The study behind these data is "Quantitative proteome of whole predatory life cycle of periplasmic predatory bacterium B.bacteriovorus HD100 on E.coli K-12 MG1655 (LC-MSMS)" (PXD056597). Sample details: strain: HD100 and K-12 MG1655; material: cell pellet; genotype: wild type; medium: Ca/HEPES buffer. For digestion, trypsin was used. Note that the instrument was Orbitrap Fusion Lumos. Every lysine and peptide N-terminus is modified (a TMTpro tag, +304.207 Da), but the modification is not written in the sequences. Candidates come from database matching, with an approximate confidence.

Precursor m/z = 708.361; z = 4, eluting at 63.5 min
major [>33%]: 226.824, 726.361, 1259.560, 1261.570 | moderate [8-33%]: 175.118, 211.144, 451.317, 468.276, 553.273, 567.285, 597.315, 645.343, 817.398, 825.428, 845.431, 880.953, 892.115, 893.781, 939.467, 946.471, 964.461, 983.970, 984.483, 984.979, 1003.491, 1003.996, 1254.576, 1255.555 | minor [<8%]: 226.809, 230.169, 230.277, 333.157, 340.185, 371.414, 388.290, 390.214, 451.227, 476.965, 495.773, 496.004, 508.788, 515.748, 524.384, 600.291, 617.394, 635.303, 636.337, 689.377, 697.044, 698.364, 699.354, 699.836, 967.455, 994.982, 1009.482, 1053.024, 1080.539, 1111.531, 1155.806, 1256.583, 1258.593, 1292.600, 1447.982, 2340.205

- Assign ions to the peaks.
  175.118 is y1, 567.285 is y4, 967.455 is y8, 1080.539 is y9, 1292.600 is y11, 845.431 is y14(2+), 880.953 is y15(2+), 946.471 is y16(2+), 1003.491 is y17(2+), 1053.024 is y18(2+), 468.276 is b1, 597.315 is b2, 726.361 is b3, 825.428 is b4, 939.467 is b5, 994.982 is y17-17(2+), 698.364 is a3, 1003.996 is y17(2+) iso1

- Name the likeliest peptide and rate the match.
  YEEVNMALQRPDIASNQTQYR
Match confidence: confident, 99%

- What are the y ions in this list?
  y1, y4, y8, y9, y11, y14, y15, y16, y17 and y18.